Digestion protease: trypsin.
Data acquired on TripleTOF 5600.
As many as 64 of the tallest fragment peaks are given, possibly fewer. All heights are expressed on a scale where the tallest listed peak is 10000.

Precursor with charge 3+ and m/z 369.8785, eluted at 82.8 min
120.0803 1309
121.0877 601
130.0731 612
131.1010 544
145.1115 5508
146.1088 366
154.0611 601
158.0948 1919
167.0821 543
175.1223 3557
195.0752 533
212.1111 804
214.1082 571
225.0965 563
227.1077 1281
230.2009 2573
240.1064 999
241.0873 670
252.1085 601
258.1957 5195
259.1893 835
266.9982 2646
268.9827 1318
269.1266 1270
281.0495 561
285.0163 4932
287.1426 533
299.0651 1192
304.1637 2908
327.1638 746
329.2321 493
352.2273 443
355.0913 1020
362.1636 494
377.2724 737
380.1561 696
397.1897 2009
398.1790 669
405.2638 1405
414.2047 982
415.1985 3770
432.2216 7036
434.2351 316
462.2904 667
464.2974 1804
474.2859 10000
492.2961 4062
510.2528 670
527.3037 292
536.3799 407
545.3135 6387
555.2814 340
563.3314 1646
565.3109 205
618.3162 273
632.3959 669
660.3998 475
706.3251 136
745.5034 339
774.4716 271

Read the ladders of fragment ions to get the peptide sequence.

The precursor ion at m/z 369.8785 carries charge 3+, so its neutral mass is 1106.614 Da.

y ions in order from the C-terminus, measured from water plus a proton (19.018):
y1 175.1223: +156.1045 = R
y2 304.1637: +129.0414 = E
y3 432.2216: +128.0579 = Q
y4 545.3135: +113.0919 = L/I
Last y ion to MH+: 562.31 = an unresolved gap

Stepping through the b ions from the N-terminus, beginning from a proton (1.007):
b1 258.1957: +257.1884 = L/I with the terminal +144.10
b2 405.2638: +147.0681 = F
b3 492.2961: +87.0323 = S
b4 563.3314: +71.0353 = A

Assigned peptide (+144.10)-LFSALQER, theoretical mass 1106.621 Da. Caveat: nothing in these steps tells L from I.

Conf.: 0.99
Fragment annotation:
- imm(F), 120.0803
- tag ion, 145.1115
- y1-17, 158.0948
- y1, 175.1223
- a1, 230.2009
- b1, 258.1957
- y2, 304.1637
- a2, 377.2724
- b2, 405.2638
- y3-18, 414.2047
- y3-17, 415.1985
- y3, 432.2216
- a3, 464.2974
- b3-18, 474.2859
- b3, 492.2961
- y4-18, 527.3037
- y4, 545.3135
- b4, 563.3314